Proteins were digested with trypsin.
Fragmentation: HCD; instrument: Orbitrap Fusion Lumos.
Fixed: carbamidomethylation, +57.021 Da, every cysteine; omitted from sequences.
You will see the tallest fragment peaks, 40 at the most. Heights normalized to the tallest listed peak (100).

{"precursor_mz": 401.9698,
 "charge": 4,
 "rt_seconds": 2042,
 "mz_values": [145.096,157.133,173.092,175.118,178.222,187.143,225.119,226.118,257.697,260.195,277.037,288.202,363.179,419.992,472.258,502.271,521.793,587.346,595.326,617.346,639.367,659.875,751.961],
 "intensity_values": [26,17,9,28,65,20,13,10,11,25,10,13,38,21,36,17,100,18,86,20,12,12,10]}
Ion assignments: y1 +R (175.118), y3 +GM (363.179), y8++ (472.258), y9++ +V (521.793), y10++ +F (595.326), b2 +TA (173.092), a2 (145.096)
Peptide call: TADKFVVRLPDGMR [high, 90%]
PTMs: none | Monoisotopic mass: 1603.8504 Da | Mass error: -0.2 ppm | Explained intensity: 52% | Bonds covered: 6 of 13 | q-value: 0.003 | Observed mass: 1603.850 Da